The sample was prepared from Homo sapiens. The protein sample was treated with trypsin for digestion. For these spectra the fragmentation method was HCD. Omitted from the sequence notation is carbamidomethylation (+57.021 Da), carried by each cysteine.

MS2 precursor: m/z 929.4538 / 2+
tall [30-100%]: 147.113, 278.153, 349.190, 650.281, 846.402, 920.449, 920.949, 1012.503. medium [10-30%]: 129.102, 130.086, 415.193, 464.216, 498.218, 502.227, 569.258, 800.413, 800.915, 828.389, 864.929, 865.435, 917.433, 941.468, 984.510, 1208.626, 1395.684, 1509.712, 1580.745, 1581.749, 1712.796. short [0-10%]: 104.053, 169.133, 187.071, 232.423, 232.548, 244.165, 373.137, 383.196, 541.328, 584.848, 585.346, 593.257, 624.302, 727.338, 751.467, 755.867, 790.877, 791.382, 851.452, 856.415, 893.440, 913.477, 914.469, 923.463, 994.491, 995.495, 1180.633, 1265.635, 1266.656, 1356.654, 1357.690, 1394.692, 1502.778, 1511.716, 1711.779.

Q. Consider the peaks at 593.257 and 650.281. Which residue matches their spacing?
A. Measured gap 57.024 versus residue mass 57.021: a match to glycine (G).

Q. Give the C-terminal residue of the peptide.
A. K = lysine.

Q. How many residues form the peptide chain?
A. It contains 17 residues.

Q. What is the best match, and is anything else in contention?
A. EERSPQTLAPVGEDAMK
Confidence: almost certain, 99%

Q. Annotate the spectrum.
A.
ion	m/z
M immonium	104.053
y1-H2O	129.102
y1-NH3	130.086
y1	147.113
internal-GE	187.071
y2	278.153
y3	349.190
internal-GEDA	373.137
b3	415.193
y4	464.216
internal-PVGED	498.218
b4	502.227
internal-PVGEDA	569.258
y5	593.257
y6	650.281
b6	727.338
b15++	790.877
y15++	800.413
y15++ isotope	800.915
b7	828.389
y8	846.402
y16++	864.929
y16++ isotope	865.435
a8	913.477
y9	917.433
parent-H2O++	920.449
parent-NH3++	920.949
b8-H2O	923.463
b8	941.468
a9	984.510
b9-H2O	994.491
b9	1012.503
a11	1180.633
b11	1208.626
b12	1265.635
b13	1394.692
b14	1509.712
b15	1580.745
b15 isotope	1581.749
b16	1711.779
b16 isotope	1712.796

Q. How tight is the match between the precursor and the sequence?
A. -0.4 ppm, based on a calculated m/z of 929.4542.